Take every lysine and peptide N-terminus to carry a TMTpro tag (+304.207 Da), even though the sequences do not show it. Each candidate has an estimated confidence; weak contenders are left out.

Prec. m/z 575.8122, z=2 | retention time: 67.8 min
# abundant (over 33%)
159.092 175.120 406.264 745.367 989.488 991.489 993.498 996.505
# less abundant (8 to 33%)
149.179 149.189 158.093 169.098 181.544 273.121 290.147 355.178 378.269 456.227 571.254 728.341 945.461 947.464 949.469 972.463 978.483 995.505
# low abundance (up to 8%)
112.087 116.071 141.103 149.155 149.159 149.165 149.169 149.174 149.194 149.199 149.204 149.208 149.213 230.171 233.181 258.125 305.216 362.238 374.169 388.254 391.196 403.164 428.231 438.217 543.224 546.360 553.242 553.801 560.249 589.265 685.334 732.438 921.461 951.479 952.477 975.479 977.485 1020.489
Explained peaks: 112.087: imm R-NH3, 158.093: y1-NH3+, 159.092: imm W, 175.120: y1+, 273.121: y2-NH3+, 290.147: y2+, 305.216: intact tag, 355.178: internal-PAW, 374.169: y3-NH3+, 378.269: a1+, 391.196: y3+, 403.164: internal-WTD, 406.264: b1+, 456.227: internal-PAWT, 546.360: a3+, 560.249: y4-NH3+, 571.254: internal-PAWTD, 728.341: y6-NH3+, 745.367: y6+
First choice: TPAWTDR 0.90
Modified residues: only the fixed ones
Error: -0.4 ppm
Share of listed intensity explained: 42%
Bonds covered: 4 of 6
Precursor neutral mass: 1149.610 Da
Order not fixed by the main ion series: P2-W4

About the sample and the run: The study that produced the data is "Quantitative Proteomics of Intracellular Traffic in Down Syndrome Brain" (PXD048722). The sample material stems from Mus musculus. Sample details: strain: Ts65Dn x B6C3F1 offspring; material: cerebral cortex synaptic fraction; extract: Triton-insoluble synaptic fraction. Enzymatic digestion was performed using trypsin. Tandem mass spectra were obtained on Orbitrap Fusion.